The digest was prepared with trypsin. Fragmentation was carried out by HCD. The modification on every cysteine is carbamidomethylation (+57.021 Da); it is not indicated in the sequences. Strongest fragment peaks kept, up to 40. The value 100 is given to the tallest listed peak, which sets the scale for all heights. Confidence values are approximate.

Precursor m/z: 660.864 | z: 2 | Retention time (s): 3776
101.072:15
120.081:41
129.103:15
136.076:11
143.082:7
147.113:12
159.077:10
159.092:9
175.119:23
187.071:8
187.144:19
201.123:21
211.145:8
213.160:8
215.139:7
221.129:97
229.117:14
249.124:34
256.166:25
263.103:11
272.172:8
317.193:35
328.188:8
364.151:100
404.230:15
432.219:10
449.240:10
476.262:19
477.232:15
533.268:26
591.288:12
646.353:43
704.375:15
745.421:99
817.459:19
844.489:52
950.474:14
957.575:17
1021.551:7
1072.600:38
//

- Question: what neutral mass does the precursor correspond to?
  In daltons, 1319.713, from (m/z − 1.00728) × 2.

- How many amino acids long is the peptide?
  12 residues.

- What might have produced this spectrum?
  1) TFDLVVLTDAAR: confident

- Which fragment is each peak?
  b_3 at 364.151, y_7 at 745.421, a_2 at 221.129, y_8 at 844.489, y_6 at 646.353, imm. F at 120.081, y_10 at 1072.600, y_3 at 317.193, b_2 at 249.124, y_5 at 533.268, y_1 at 175.119, int. DL-CO at 201.123, int. LT-CO at 187.144, y_9 at 957.575, b_4 at 477.232, int. DL at 229.117, int. FD at 263.103, y_4 at 432.219, a_4 at 449.240, int. DA-CO at 159.077, int. DLV at 328.188, int. LV at 213.160, int. DA at 187.071, int. LT at 215.139, int. AA at 143.082

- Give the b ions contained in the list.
  b2, b3 and b4.

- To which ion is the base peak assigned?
  You are looking at b_3 at m/z 364.151, which corresponds to the first 3 residues (TFD), charge 1+.

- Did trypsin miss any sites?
  Zero missed sites.